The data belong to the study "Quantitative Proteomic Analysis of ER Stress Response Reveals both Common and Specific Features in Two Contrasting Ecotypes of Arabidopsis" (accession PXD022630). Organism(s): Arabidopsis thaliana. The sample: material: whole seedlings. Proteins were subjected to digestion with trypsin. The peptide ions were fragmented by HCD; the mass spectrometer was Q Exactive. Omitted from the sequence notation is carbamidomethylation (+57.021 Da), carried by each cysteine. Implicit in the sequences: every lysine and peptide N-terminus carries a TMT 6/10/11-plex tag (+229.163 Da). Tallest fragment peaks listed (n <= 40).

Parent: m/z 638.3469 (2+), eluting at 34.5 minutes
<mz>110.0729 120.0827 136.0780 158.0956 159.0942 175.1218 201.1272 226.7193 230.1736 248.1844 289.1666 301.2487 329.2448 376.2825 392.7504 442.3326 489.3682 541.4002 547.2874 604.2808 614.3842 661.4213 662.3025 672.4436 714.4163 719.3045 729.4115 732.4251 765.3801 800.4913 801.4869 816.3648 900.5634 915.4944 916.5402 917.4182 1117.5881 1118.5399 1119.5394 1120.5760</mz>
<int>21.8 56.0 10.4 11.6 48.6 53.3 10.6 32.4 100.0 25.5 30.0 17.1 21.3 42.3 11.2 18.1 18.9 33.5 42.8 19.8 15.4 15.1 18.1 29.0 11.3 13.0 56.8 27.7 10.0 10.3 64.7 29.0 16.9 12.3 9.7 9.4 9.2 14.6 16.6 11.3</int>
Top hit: VGIDDWWR
Est. probability: 0.99
Monoisotopic mass: 1274.6611 Da | Matched intensity: 37% | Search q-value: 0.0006 | Observed mass: 1274.679 Da
Peaks accounted for:
  158.0956 y(1)-NH3
  159.0942 W immonium
  175.1218 y(1)
  230.1736 cleaved tag
  301.2487 a(1)
  329.2448 b(1)
  547.2874 y(3)
  614.3842 b(4)
  729.4115 b(5)
  915.4944 b(6)
Likely also present: VIVMEVVTPDEADNR, 3+, precursor 639.35. Ions: y(2) 289.1666, b(2) 442.3326, b(3) 541.4002, y(5) 604.2808, b(4) 672.4436, y(6) 719.3045, b(5) 801.4869, y(7) 816.3648, b(6) 900.5634, y(8) 917.4182